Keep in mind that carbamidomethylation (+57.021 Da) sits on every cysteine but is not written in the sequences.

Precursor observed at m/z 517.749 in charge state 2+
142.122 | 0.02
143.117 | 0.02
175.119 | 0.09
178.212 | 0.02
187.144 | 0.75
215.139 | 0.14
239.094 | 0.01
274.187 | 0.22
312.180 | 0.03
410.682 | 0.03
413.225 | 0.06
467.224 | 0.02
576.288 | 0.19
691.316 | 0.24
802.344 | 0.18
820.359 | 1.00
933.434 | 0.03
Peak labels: 175.119 y1, 312.180 y2, 413.225 y3, 576.288 y4, 691.316 y5, 820.359 y6, 410.682 y6^2, 933.434 y7, 467.224 y7^2, 215.139 b2, 802.344 y6-H2O, 187.144 a2
Proposed peptide: TIEDYTHR (very strong, 99%)
Modifications: none | Formula: C44H67N13O16 | Monoisotopic mass: 1033.4829 Da | Residues the ladder does not order: none

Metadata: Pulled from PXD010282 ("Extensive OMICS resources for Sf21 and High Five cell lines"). Species listed for the study: Spodoptera frugiperda and Trichoplusia ni. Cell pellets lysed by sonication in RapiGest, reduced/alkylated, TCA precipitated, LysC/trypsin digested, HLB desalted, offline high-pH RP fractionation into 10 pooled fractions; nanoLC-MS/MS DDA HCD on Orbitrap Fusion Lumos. Experimental condition: strain: High Five; material: cells; extract: tryptic peptides, high pH reversed-phase prefractionated; method: MaxQuant Andromeda peak list, HCD FTMS. The sample was digested using trypsin. Fragment m/z values are singly charged equivalents where a charge could be assigned, and as recorded otherwise.